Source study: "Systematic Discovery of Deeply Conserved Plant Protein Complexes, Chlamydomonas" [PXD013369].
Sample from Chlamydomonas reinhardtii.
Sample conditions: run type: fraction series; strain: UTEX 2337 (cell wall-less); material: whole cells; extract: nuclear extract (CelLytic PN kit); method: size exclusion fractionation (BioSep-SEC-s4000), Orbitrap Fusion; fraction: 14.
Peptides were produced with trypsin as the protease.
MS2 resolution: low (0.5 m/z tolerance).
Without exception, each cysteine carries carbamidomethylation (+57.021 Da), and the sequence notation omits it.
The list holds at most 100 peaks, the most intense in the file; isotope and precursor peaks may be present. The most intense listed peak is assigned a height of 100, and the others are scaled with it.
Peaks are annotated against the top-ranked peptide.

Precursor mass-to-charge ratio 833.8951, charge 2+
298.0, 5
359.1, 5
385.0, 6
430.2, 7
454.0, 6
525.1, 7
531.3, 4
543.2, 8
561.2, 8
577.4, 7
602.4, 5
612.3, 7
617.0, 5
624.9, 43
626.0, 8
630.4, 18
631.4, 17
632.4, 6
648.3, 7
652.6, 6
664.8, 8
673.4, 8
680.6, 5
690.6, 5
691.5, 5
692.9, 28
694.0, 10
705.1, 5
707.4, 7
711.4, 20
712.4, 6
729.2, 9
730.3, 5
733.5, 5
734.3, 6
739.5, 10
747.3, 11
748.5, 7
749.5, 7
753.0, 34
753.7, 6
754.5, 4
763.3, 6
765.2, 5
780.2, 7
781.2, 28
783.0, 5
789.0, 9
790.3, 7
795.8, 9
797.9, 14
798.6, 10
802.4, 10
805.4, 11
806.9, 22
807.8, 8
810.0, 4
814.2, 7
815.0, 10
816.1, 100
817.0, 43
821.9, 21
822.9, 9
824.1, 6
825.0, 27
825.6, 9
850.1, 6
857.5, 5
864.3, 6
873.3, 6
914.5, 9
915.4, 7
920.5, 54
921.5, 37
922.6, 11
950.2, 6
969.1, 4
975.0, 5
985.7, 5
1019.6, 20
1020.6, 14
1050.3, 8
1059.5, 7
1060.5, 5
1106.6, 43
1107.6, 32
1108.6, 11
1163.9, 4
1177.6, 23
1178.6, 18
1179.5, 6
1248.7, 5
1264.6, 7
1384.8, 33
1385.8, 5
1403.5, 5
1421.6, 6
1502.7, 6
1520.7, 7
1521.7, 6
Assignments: 920.5 -> y8 | 1106.6 -> y10 | 921.5 -> y8 iso1 | 1107.6 -> y10 iso1 | 825.0 -> p-H2O++ | 1177.6 -> y11 | 1019.6 -> y9 | 1178.6 -> y11 iso1 | 1020.6 -> y9 iso1 | 747.3 -> b8 | 805.4 -> y7 | 729.2 -> b8-H2O | 673.4 -> y6-NH3 | 561.2 -> b6 | 543.2 -> b6-H2O | 577.4 -> y5 | 648.3 -> b7 | 430.2 -> y4 | 1264.6 -> y12 | 1502.7 -> b15-H2O | 1421.6 -> b14 | 690.6 -> y6 | 1403.5 -> b14-H2O | 730.3 -> b8-H2O iso1
Best hit: EADSSASVDDLM[+15.9949]ALVK
Conf.: near certain
Mods: oxidation on M12
Theoretical neutral mass: 1665.7767 Da
Explained intensity: 31%
Bond coverage: 10 of 15
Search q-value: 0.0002
Protein match: 26S proteasome non-ATPase regulatory subunit 2 homolog (CHLRE_16g676197v5, A0A2K3CVU3)
Neutral mass: 1665.776 Da